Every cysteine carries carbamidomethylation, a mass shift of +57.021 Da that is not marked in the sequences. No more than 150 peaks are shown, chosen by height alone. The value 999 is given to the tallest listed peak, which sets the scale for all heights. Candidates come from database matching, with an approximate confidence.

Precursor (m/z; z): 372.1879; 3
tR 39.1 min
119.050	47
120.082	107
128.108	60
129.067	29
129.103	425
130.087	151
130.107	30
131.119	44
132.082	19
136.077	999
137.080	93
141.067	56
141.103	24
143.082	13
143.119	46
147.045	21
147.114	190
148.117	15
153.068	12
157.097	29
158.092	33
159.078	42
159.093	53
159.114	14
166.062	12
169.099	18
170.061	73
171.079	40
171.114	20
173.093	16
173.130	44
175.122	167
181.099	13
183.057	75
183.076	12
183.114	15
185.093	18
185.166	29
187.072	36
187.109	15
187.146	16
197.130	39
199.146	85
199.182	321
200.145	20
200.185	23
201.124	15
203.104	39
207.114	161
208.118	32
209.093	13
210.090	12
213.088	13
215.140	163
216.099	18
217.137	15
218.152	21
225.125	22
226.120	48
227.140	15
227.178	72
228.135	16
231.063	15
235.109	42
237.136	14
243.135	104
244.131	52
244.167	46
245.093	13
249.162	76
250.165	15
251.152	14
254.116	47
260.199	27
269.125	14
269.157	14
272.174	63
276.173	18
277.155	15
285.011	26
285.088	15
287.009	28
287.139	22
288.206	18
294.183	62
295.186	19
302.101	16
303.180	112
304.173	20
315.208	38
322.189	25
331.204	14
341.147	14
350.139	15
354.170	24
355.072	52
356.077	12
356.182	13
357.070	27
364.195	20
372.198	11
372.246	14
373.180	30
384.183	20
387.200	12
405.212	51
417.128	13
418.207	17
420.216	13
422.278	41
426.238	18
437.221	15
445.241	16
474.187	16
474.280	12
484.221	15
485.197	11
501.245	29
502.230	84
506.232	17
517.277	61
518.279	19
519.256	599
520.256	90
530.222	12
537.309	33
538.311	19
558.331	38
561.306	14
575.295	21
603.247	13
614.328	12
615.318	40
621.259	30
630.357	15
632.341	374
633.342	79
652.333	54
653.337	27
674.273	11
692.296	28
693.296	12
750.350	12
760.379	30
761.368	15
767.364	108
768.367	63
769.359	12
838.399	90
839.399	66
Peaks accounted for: 147.11 (y1 +K) | 294.18 (y2 +F) | 422.28 (y3 +K) | 537.31 (y4 +D) | 269.16 (y4(2+)) | 652.33 (y5 +D) | 767.36 (y6 +D) | 384.18 (y6(2+)) | 838.40 (y7 +A) | 277.16 (b2 +IY) | 129.10 (y1-18) | 130.09 (y1-17) | 276.17 (y2-18) | 249.16 (a2) | 302.10 (ADD internal) | 350.14 (YAD internal) | 417.13 (ADDD internal) | 474.19 (DDDK internal) | 120.08 (imm. F) | 136.08 (imm. Y) | 130.11 (y1-18 M+1) | 137.08 (imm. Y M+1) | 148.12 (y1 M+1) | 250.17 (a2 M+1) | 295.19 (y2 M+1) | 538.31 (y4 M+1) | 653.34 (y5 M+1) | 768.37 (y6 M+1) | 839.40 (y7 M+1)
Best match: IYADDDKFK [0.99]
Modified residues: none | Chemical formula: C51H75N11O17 | Calculated monoisotopic mass: 1113.5342 Da | Precursor error: +6.8 ppm | Backbone bonds with an ion: 7 of 8 | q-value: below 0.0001 | Protein's organism: Bombyx mori | Order taken from the database: I1-Y2

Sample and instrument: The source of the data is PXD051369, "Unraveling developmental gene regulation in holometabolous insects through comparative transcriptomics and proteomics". Sample species: Bombyx mori. Digest: trypsin. Setup: Orbitrap Exploris 480, HCD.